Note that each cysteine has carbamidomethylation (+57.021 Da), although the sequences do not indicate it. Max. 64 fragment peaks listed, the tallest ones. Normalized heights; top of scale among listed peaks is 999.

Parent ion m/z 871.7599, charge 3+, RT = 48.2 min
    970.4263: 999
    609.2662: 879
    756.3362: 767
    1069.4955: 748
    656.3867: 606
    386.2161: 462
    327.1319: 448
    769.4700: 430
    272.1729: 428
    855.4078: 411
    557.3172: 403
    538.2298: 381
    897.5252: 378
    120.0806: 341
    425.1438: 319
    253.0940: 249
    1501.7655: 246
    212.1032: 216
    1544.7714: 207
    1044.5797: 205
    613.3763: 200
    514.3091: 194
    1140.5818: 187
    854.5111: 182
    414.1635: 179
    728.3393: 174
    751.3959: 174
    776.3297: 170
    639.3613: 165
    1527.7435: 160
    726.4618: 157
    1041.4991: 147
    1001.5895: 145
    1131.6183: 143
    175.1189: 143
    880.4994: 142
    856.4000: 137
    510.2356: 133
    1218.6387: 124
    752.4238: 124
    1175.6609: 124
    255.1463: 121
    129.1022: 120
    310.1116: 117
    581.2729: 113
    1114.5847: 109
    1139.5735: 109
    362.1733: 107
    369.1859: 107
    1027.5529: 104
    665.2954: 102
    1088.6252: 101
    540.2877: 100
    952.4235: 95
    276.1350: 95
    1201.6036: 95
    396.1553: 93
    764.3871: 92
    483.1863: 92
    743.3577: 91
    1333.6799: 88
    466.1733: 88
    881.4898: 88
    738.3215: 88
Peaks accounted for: 970.4263 is b9, 609.2662 is b6, 756.3362 is b7, 1069.4955 is b10, 656.3867 is y5, 386.2161 is y3, 327.1319 is PND internal, 769.4700 is y6, 272.1729 is y2, 855.4078 is b8, 557.3172 is y4, 538.2298 is b5, 897.5252 is y7, 120.0806 is F immonium, 425.1438 is b4, 253.0940 is b2, 212.1032 is PN internal, 1544.7714 is y13, 1044.5797 is y8, 414.1635 is PNDS internal, 728.3393 is a7, 776.3297 is b15-H2O++, 639.3613 is y5-NH3, 1527.7435 is y13-NH3, 1041.4991 is a10, 1131.6183 is y9, 175.1189 is y1, 880.4994 is y7-NH3, 510.2356 is a5, 1218.6387 is y10, 255.1463 is y2-NH3, 310.1116 is b3, 581.2729 is a6, 1114.5847 is y9-NH3, 362.1733 is FVD internal, 369.1859 is y3-NH3, 1027.5529 is y8-NH3, 540.2877 is y4-NH3, 952.4235 is b9-H2O, 276.1350 is FQ internal, 764.3871 is y13-NH3++, 1333.6799 is y11, 738.3215 is b7-H2O
Assignment: DHGDLAFVDVPNDSSFQIVK[+43.0058]NPR (confidence 90%)
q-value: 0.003
Source protein: Arginase-1 (Arg1, Q61176)
Position in protein: 49-71
Species: Mus musculus
Precursor neutral mass: 2612.258 Da

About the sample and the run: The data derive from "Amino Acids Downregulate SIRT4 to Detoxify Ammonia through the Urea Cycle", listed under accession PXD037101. The sample was sourced from Mus musculus. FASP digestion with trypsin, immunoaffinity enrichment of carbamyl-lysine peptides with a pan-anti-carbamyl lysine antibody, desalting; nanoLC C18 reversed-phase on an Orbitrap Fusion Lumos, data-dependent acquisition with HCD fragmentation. Recorded for this sample: material: liver; extract: carbamyl-lysine peptide immunoenrichment. Protease for the digest: trypsin. Instrument used: Orbitrap Fusion Lumos. Fragmentation used: HCD.